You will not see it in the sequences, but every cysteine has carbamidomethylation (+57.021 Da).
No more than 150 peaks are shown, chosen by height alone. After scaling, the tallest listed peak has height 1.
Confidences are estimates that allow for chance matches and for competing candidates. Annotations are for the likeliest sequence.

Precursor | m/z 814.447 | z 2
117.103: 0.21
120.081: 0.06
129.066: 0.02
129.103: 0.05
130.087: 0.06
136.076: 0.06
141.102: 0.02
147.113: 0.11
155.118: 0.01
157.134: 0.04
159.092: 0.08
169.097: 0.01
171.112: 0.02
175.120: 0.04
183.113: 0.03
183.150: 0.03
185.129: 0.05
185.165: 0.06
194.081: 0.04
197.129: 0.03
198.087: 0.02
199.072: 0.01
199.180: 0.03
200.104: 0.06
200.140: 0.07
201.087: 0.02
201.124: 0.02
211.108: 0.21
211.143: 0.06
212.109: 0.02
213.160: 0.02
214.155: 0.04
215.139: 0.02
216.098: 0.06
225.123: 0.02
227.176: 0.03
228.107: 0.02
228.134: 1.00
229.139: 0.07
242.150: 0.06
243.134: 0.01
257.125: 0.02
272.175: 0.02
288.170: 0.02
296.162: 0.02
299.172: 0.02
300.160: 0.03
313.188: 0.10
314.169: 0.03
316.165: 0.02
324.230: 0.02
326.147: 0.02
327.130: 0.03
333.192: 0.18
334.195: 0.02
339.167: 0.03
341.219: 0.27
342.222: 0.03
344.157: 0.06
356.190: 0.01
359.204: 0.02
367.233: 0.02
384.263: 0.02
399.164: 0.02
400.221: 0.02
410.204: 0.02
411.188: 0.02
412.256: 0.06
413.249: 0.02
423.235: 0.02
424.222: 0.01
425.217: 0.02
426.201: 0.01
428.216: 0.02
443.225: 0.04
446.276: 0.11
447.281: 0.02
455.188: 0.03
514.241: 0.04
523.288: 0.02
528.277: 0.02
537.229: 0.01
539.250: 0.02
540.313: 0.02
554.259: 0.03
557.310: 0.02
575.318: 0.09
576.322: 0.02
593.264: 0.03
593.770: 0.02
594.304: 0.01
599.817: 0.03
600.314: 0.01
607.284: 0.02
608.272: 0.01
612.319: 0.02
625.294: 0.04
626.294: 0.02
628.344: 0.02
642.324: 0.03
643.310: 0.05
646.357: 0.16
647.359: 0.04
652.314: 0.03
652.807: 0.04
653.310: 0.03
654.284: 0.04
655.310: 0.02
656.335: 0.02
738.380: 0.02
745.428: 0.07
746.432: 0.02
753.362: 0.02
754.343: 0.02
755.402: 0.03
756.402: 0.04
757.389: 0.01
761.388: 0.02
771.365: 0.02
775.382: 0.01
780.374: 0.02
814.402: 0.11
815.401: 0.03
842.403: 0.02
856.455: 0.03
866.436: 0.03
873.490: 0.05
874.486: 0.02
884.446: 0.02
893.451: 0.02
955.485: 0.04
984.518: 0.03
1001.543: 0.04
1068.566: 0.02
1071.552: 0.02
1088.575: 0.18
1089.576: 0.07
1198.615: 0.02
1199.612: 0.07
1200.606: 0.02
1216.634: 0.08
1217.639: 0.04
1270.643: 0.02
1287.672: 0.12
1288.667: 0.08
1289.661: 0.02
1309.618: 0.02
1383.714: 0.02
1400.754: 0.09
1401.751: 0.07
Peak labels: 129.103 is y_1-H2O | 130.087 is y_1-NH3 | 147.113 is y_1 | 157.134 is LA-CO internal | 159.092 is immonium W | 171.112 is VA internal | 185.129 is LA internal | 198.087 is QS-H2O internal | 200.104 is AQ internal | 200.140 is a_2 | 201.087 is AE internal | 211.108 is b_2-NH3 | 212.109 is b_2-NH3 isotope | 214.155 is QL-CO internal | 215.139 is EL-CO internal | 216.098 is QS internal | 225.123 is EL-H2O internal | 228.134 is b_2 | 229.139 is b_2 isotope | 242.150 is QL internal | 243.134 is EL internal | 257.125 is QQ internal | 296.162 is AEL-H2O internal | 299.172 is QVA internal | 313.188 is QLA internal | 314.169 is AEL internal | 316.165 is y_2-NH3 | 326.147 is QSQ-H2O internal | 333.192 is y_2 | 334.195 is y_2 isotope | 341.219 is b_3 | 342.222 is b_3 isotope | 344.157 is QSQ internal | 356.190 is QQV internal | 384.263 is a_4 | 400.221 is LAQS internal | 412.256 is b_4 | 428.216 is QVAE internal | 443.225 is SQQV internal | 446.276 is y_3 | 447.281 is y_3 isotope | 523.288 is b_5-NH3 | 540.313 is b_5 | 557.310 is y_4-H2O | 575.318 is y_4 | 576.322 is y_4 isotope | 599.817 is y_10-H2O^2 | 600.314 is y_10-H2O^2 isotope | 628.344 is y_5-H2O | 646.357 is y_5 | 647.359 is y_5 isotope | 738.380 is b_7-NH3 | 745.428 is y_6 | 746.432 is y_6 isotope | 755.402 is b_7 | 756.402 is y_13-NH3^2 | 856.455 is y_7-NH3 | 866.436 is b_8-NH3 | 873.490 is y_7 | 874.486 is y_7 isotope | 984.518 is y_8-NH3 | 1001.543 is y_8 | 1071.552 is y_9-NH3 | 1088.575 is y_9 | 1089.576 is y_9 isotope | 1198.615 is y_10-H2O | 1199.612 is y_10-NH3 | 1200.606 is y_10-NH3 isotope | 1216.634 is y_10 | 1217.639 is y_10 isotope | 1270.643 is y_11-NH3 | 1287.672 is y_11 | 1288.667 is y_11 isotope | 1289.661 is y_11 2nd isotope | 1400.754 is y_12 | 1401.751 is y_12 isotope
Shortlist:
1. VQLAQSQQVAELWK	secure, 99%
Bonds covered: 12 of 13
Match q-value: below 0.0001
Precursor neutral mass: 1626.879 Da
Order taken from the database: V1-Q2

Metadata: The study covers Caenorhabditis elegans and Homo sapiens. The sample was digested using trypsin. Precursors were fragmented using HCD; instrument: Q Exactive HF.